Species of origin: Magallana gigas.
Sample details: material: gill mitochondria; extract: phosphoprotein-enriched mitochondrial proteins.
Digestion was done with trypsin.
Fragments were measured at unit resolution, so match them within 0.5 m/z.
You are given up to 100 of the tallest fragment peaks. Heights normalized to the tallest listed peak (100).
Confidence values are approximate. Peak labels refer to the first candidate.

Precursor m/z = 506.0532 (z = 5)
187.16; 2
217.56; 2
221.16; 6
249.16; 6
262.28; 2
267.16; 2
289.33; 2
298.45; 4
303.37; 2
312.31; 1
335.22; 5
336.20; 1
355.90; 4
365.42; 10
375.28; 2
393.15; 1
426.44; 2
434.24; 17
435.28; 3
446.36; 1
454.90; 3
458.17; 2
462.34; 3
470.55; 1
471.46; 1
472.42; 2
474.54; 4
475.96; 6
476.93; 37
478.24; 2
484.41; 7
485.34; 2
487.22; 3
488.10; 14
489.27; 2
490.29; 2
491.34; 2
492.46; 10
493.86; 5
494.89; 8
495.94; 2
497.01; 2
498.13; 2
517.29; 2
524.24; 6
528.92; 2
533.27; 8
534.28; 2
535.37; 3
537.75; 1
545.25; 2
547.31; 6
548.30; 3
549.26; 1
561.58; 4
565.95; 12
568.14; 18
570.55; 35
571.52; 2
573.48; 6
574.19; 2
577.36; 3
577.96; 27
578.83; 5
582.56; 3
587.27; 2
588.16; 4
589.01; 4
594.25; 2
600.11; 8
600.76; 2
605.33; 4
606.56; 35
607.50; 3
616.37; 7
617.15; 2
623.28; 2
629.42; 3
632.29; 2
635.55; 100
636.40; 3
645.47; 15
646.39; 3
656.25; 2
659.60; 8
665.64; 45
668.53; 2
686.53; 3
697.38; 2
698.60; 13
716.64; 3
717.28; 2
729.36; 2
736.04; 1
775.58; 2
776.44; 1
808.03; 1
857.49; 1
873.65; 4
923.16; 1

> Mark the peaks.
221.16 a(2), 249.16 b(2), 335.22 y(2), 365.42 y(6)^2+, 434.24 y(3), 435.28 y(3) M+1, 492.46 b(13)^3+, 494.89 b(9)^2+, 524.24 b(5), 533.27 y(4), 534.28 y(4) M+1, 568.14 y(14)^3+, 605.33 b(6)-H2O, 606.56 y(15)^3+, 623.28 b(6), 632.29 y(5), 635.55 y(16)^3+, 665.64 b(18)^3+, 698.60 b(19)^3+

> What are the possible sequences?
TFMGSVSDYIVHHSHVPVVVC(cam)R, probability 99%

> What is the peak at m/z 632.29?
What appears at m/z 632.29 is y(5), namely the last 5 residues (VVVCR), charge 1+.